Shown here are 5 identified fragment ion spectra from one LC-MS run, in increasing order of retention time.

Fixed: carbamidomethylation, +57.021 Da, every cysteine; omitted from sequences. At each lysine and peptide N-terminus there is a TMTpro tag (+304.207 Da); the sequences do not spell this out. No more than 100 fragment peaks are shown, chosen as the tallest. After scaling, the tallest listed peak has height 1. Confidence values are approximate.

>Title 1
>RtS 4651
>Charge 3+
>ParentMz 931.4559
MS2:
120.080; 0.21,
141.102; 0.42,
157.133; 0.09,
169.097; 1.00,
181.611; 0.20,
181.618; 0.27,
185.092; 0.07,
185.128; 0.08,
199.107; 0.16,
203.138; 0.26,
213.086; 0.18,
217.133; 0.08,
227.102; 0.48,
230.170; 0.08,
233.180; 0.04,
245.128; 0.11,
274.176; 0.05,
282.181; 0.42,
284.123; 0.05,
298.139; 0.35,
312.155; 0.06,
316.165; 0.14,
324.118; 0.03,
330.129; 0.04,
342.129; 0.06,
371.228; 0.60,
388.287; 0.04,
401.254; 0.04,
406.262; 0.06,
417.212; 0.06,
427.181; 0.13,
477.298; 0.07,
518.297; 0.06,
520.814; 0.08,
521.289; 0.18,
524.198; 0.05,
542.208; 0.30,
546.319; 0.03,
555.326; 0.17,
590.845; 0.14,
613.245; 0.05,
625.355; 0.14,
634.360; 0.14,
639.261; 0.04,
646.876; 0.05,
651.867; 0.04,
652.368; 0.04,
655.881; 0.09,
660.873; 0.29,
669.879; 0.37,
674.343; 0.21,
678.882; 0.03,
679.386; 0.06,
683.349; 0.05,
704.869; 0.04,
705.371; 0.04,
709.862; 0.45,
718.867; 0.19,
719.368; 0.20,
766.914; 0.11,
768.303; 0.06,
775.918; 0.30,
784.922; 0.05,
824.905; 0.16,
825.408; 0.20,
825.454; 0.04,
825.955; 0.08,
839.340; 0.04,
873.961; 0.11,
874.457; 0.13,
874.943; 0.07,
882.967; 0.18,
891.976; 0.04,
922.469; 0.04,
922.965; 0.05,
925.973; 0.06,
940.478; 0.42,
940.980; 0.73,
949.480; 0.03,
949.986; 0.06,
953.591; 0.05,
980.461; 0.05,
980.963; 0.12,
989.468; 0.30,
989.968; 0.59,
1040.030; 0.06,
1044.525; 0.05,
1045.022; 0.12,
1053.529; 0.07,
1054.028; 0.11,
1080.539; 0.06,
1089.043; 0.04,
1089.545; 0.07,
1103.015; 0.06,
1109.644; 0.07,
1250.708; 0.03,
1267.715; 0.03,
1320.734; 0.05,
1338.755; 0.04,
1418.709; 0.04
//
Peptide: TDKSS[Phospho]ASAPDVDDPEAFPALA
P(correct): 90%
Not ruled out: TDKS[Phospho]SASAPDVDDPEAFPALA (5%)
Too few site-determining ions to place the modification firmly.
Bond coverage: 12 of 20
Species: Homo sapiens
Explained peaks, assuming the first: 120.080 immonium F, 185.128 y2-H2O, 203.138 y2, 274.176 y3, 282.181 int. PAL, 284.123 int. APD, 298.139 int. PEA, 312.155 int. PDV, 316.165 int. AFP, 324.118 int. DPE-H2O, 330.129 int. DVD, 342.129 int. DPE, 371.228 y4, 406.262 b1, 427.181 int. PDVD, 477.298 b3²⁺, 518.297 y5, 520.814 b4²⁺, 521.289 b2, 542.208 int. PDVDD, 555.326 b5-H3PO4²⁺, 590.845 b6-H3PO4²⁺, 634.360 b7-H3PO4²⁺, 639.261 int. PDVDDP, 669.879 b8-H3PO4²⁺, 674.343 b7-H2O²⁺, 683.349 b7²⁺, 709.862 b8-H2O²⁺, 718.867 b8²⁺, 719.368 b8²⁺+i, 775.918 b10-H3PO4²⁺, 824.905 b10²⁺, 825.408 b10²⁺+i, 825.454 b11-H3PO4²⁺, 882.967 b12-H3PO4²⁺, 940.478 b13-H3PO4²⁺, 940.980 b13-H3PO4²⁺+i, 953.591 b3, 980.461 b13-H2O²⁺, 980.963 b13-H2O²⁺+i, 989.468 b13²⁺, 989.968 b13²⁺+i, 1053.529 b15-H3PO4²⁺, 1054.028 b15-H3PO4²⁺+i, 1089.043 b16-H3PO4²⁺, 1089.545 b16-H3PO4²⁺+i, 1109.644 b5-H3PO4, 1267.715 b7-H3PO4, 1338.755 b8-H3PO4, 1418.709 b8-H2O

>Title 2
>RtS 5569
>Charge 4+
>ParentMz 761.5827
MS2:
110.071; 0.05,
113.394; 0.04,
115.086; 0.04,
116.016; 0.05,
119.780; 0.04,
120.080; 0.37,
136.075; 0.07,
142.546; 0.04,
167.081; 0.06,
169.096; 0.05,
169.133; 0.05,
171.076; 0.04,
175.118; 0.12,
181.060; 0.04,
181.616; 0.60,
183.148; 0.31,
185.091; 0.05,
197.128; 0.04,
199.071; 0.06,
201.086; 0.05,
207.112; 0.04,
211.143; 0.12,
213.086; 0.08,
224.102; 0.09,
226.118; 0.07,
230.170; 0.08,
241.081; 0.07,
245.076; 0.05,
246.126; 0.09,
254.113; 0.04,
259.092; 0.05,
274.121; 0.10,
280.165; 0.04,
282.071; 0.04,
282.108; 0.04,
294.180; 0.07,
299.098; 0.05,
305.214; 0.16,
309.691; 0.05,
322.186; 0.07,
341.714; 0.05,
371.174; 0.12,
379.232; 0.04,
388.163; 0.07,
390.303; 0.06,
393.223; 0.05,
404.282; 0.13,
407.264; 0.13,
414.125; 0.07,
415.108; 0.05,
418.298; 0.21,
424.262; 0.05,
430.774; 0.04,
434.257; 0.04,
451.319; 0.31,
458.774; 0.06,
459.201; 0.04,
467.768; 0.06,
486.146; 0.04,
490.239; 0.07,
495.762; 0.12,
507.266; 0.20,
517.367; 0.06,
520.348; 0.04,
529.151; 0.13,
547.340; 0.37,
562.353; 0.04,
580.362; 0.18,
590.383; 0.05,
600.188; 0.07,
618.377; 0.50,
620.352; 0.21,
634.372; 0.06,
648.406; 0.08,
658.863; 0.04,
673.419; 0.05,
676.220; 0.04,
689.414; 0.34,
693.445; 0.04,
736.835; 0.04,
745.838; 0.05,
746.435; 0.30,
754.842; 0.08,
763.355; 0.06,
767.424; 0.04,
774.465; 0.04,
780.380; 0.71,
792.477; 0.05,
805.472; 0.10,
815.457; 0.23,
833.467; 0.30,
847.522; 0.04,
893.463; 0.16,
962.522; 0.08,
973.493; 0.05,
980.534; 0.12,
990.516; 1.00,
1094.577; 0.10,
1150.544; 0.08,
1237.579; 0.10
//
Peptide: LEAAGSFNS[Phospho]DDDAESCPICLNAFR
P(correct): 98%
Not ruled out: none in contention
Bond coverage: 18 of 23
Species: Homo sapiens
Explained peaks: 120.080 immonium F, 175.118 y1, 183.148 int. PI-CO, 201.086 int. EA, 211.143 int. PI, 246.126 int. IC-CO, 274.121 int. IC, 305.214 cleaved tag, 322.186 y2, 371.174 int. CPI, 388.163 int. CLN, 390.303 a1, 393.223 y3, 418.298 b1, 459.201 int. CLNA, 490.239 y4-NH3, 495.762 y8²⁺, 507.266 y4, 547.340 b2, 590.383 a3, 618.377 b3, 620.352 y5, 689.414 b4, 746.435 b5, 763.355 y6-NH3, 780.380 y6, 805.472 a6, 815.457 b6-H2O, 833.467 b6, 893.463 y7, 962.522 b7-H2O, 973.493 y8-NH3, 980.534 b7, 990.516 y8, 1094.577 b8, 1150.544 y9, 1237.579 y10

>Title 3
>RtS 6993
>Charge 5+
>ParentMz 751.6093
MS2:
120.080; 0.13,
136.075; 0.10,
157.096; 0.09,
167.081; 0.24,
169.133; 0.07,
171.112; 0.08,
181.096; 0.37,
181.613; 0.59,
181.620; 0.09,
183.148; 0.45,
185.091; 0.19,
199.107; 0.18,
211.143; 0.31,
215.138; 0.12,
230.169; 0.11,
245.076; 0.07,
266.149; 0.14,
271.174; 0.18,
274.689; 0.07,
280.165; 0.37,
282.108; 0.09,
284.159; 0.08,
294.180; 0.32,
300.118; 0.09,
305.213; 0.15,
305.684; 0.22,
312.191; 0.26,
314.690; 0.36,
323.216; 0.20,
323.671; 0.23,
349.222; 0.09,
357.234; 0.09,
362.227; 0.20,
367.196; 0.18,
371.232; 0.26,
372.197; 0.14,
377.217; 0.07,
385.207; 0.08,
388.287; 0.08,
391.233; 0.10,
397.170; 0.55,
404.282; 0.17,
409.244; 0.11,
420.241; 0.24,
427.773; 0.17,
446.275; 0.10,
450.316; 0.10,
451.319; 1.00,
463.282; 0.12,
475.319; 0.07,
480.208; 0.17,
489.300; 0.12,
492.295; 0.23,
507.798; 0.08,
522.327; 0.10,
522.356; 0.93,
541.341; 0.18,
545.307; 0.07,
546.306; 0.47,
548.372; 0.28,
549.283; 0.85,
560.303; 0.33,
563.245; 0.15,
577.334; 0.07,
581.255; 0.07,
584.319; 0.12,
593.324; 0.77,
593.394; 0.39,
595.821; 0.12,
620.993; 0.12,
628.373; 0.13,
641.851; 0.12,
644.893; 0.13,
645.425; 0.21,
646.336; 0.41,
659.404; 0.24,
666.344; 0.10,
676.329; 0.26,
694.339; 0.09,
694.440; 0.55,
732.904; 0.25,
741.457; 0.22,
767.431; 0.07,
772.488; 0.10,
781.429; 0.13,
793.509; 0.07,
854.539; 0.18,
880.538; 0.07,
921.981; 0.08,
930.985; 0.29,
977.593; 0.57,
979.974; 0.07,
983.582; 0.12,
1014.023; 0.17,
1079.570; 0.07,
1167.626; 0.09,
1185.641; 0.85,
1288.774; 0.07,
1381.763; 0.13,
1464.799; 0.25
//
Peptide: VHSIIESDPVT[Phospho]PPSDPSIPIPTLPSVTAAK
P(correct): 99%
Not ruled out: none in contention
Bond coverage: 18 of 29
Species: Homo sapiens
Explained peaks: 157.096 int. PS-CO, 167.081 int. PS-H2O, 171.112 int. PT-CO, 181.096 int. PT-H2O, 183.148 int. IP-CO, 185.091 int. PS, 199.107 int. PT, 211.143 int. IP, 215.138 int. TL, 266.149 int. PSV-H2O, 271.174 b2²⁺, 282.108 int. SDP-H2O, 284.159 int. PSV, 294.180 int. IPT-H2O, 300.118 int. SDP, 305.213 cleaved tag, 305.684 b3-H2O²⁺, 312.191 int. IPT, 314.690 b3²⁺, 362.227 b4-H2O²⁺, 371.232 b4²⁺, 385.207 int. PSVT, 397.170 int. PPSD, 404.282 b1, 409.244 int. PIPT, 427.773 b5²⁺, 451.319 y1, 489.300 y7²⁺, 492.295 b6²⁺, 522.327 int. PIPTL, 522.356 y2, 541.341 b2, 581.255 int. PPSDPS, 584.319 b8-H2O²⁺, 593.324 b8²⁺, 593.394 y3, 628.373 b3, 641.851 b9²⁺, 644.893 y10²⁺, 694.440 y4, 732.904 b11-H3PO4²⁺, 741.457 b4, 781.429 b12-H3PO4²⁺, 793.509 y5, 854.539 b5, 880.538 y6, 930.985 b15-H3PO4²⁺, 977.593 y7, 979.974 b15²⁺, 983.582 b6, 1079.570 b18-H3PO4²⁺, 1167.626 b8-H2O, 1185.641 b8, 1288.774 y10, 1381.763 b10, 1464.799 b11-H3PO4

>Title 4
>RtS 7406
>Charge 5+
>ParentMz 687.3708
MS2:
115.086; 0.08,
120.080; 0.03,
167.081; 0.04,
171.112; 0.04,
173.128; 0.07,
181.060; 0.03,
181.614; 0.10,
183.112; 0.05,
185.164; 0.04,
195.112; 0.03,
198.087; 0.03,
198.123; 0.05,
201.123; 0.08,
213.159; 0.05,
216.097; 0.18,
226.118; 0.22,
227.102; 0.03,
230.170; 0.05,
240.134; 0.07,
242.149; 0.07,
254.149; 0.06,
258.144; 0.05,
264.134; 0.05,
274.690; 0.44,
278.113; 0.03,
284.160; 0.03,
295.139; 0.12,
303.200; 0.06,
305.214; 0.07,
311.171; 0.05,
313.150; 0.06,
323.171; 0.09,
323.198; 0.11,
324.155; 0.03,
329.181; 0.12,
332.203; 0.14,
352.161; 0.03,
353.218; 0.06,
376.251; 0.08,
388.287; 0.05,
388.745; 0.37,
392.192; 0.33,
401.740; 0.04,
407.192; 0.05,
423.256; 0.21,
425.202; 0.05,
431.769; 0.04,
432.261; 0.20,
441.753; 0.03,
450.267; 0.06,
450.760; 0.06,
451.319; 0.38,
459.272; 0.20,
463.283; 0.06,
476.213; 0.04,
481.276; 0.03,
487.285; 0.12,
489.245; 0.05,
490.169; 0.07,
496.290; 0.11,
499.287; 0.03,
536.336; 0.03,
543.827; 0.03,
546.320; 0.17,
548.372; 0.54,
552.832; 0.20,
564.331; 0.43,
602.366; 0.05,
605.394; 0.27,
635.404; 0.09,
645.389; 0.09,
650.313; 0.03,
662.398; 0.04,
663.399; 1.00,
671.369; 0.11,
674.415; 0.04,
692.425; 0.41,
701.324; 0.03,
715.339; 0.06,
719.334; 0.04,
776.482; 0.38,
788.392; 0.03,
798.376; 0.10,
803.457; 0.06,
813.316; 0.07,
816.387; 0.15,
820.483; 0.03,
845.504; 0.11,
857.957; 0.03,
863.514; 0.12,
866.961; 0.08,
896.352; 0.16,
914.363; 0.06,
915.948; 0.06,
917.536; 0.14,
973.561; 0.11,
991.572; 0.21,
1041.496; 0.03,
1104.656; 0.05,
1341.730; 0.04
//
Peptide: ASTVLSQIVASIQPPQS[Phospho]PPETPQSGPK
P(correct): 95%
Not ruled out: none in contention
Bond coverage: 16 of 26
Species: Homo sapiens
Explained peaks: 171.112 int. VA, 173.128 int. TV-CO, 183.112 int. TV-H2O, 185.164 int. VL-CO, 195.112 int. PP, 198.087 int. SQ-H2O, 198.123 int. QP-CO, 201.123 int. TV, 213.159 int. VL, 216.097 int. SQ, 226.118 int. QP, 227.102 int. PE, 240.134 int. VAS-H2O, 242.149 int. QI, 258.144 int. VAS, 274.690 y2²⁺, 295.139 int. PQS-H2O, 303.200 y3²⁺, 305.214 cleaved tag, 311.171 int. LSQ-H2O, 313.150 int. PQS, 323.171 int. QPP, 324.155 int. PPE, 329.181 int. LSQ, 376.251 b1, 401.740 y5-H2O²⁺, 425.202 int. PPET, 450.267 y6-H2O²⁺, 450.760 y6-NH3²⁺, 451.319 y1, 459.272 y6²⁺, 463.283 b2, 490.169 int. PPQS[Phospho], 536.336 a3, 546.320 b3-H2O, 548.372 y2, 564.331 b3, 605.394 y3, 635.404 a4, 645.389 b4-H2O, 650.313 int. PPETPQ, 663.399 b4, 671.369 y10²⁺, 674.415 y4-H2O, 692.425 y4, 776.482 b5, 803.457 y5-NH3, 820.483 y5, 845.504 b6-H2O, 863.514 b6, 866.961 y14-H3PO4²⁺, 915.948 y14²⁺, 917.536 y6, 973.561 b7-H2O, 991.572 b7, 1104.656 b8, 1341.730 y10

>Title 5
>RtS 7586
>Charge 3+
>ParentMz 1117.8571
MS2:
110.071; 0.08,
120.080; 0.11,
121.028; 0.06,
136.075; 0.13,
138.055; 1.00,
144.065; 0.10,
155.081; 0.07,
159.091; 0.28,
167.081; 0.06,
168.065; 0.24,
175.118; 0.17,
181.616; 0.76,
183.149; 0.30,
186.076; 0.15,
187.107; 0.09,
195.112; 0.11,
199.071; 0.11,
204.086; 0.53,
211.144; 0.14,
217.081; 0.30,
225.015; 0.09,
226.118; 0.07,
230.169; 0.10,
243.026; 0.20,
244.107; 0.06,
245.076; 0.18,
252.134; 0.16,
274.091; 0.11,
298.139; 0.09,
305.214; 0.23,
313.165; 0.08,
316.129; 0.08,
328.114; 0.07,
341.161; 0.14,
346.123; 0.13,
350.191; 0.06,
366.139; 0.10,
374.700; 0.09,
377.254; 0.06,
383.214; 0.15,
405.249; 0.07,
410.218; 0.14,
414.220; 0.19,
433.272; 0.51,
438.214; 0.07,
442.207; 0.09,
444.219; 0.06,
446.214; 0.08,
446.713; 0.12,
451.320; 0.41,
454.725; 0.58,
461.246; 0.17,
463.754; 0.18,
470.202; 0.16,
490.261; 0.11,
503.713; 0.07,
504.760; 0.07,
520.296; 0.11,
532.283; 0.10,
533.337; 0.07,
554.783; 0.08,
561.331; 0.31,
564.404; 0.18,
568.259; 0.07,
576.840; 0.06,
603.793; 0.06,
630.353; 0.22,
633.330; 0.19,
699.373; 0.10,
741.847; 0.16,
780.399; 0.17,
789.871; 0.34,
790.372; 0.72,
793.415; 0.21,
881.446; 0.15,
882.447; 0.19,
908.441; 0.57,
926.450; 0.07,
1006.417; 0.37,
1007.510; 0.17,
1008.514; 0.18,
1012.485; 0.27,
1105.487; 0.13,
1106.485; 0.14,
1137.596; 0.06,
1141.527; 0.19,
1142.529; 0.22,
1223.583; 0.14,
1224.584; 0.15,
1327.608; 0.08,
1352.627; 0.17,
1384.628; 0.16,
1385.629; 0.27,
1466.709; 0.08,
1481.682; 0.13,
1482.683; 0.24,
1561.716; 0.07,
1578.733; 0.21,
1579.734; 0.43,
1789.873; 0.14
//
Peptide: QQS[Phospho]YDVTDELPLPPGWEMTFTATGQR
P(correct): 99%
Not ruled out: none in contention
Bond coverage: 16 of 25
Species: Homo sapiens
Explained peaks: 120.080 immonium F, 136.075 immonium Y, 159.091 immonium W, 175.118 y1, 252.134 int. PPG, 305.214 cleaved tag, 328.114 int. TDE-H2O, 341.161 int. PGW, 346.123 int. TDE, 405.249 int. PLPP, 433.272 b1, 438.214 int. PPGW, 444.219 y4-NH3, 461.246 y4, 470.202 int. PGWE, 532.283 y5, 533.337 a2, 561.331 b2, 630.353 b3-H3PO4, 633.330 y6, 780.399 y7, 789.871 y14²⁺, 793.415 b4-H3PO4, 881.446 y8, 908.441 b5-H3PO4, 1006.417 b5, 1007.510 b6-H3PO4, 1008.514 b6-H3PO4+i, 1012.485 y9, 1105.487 b6, 1106.485 b6+i, 1141.527 y10, 1142.529 y10+i, 1223.583 b8-H3PO4, 1224.584 b8-H3PO4+i, 1327.608 y11, 1352.627 b9-H3PO4, 1384.628 y12, 1481.682 y13, 1561.716 y14-NH3, 1578.733 y14

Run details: The analysed material came from Homo sapiens. Urea lysis, reduction/alkylation, LysC/trypsin digestion, TMT16 labelling, pooling, Fe-NTA phosphopeptide enrichment, StageTip desalting; hrMS2 on Orbitrap Eclipse (flow-through fractionated by basic reverse phase for RTS-SPS-MS3). Conditions of this sample: strain: RPE1; material: cells; tmt mix: wild type and Cdh1 mutant, barasertib and untreated. The enzyme used for digestion was trypsin. The fragmentation method was HCD, and the measurements were made on Orbitrap Eclipse.